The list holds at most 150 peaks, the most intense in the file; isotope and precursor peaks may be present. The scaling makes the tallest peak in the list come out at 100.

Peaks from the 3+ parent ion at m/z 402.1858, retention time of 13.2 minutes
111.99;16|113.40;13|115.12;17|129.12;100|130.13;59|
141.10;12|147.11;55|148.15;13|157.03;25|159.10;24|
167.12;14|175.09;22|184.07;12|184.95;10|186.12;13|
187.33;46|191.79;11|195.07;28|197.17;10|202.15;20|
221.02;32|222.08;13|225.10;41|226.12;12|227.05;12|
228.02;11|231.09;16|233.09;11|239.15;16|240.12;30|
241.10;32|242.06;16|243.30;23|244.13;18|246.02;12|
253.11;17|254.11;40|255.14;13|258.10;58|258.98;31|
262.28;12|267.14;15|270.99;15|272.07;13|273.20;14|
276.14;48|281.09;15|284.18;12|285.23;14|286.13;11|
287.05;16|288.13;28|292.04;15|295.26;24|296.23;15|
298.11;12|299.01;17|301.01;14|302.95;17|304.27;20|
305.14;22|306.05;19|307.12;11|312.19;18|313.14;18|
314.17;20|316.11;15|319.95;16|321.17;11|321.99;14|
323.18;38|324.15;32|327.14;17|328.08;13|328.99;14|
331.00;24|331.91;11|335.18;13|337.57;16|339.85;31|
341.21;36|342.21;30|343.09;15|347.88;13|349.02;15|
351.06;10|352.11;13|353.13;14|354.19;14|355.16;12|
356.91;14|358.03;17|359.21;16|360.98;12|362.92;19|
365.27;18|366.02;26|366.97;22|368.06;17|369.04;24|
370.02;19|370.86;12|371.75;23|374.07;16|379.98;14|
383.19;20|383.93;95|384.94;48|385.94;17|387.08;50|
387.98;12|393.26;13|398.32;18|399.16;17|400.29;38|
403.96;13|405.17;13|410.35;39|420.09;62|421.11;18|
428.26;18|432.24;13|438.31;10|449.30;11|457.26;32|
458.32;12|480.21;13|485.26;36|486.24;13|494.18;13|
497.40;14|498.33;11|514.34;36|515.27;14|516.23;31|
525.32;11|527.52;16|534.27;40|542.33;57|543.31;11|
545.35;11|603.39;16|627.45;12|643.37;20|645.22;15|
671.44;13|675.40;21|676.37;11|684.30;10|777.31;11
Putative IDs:
- RPSSGGEEEEK, firm
Modified residues: none
Elemental formula: C47H77N15O22
Monoisotopic mass: 1203.5368 Da
Intensity explained: 17%
Protein: Cell cycle and apoptosis regulator protein 2 (Ccar2, Q8VDP4)
Residues: 623-633
Species: Mus musculus
Interpreted peaks: 129.12 [a1 or y1-18], 147.11 [y1], 243.30 [b5(2+)], 254.11 [b2], 276.14 [y2], 323.18 [b3-18 or y5-18(2+)], 341.21 [b3], 405.17 [y3], 428.26 [b4], 485.26 [b5], 486.24 [b5 M+1], 534.27 [y4], 542.33 [b6], 543.31 [b6 M+1], 777.31 [y7]

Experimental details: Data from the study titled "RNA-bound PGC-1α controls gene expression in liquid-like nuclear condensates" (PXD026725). The sample was sourced from Mus musculus. The study asks how the C-terminal domain of the transcriptional coactivator PGC-1α binds RNA and assembles protein complexes in muscle cells. Recombinant His-tagged PGC-1α CTD was used to pull down interacting proteins from C2C12 myotube nuclear extracts, with or without RNase treatment, against no-bait controls; TMT proteomics was also performed. Proteins were digested with trypsin. The fragment scans are low resolution (about ±0.5 m/z).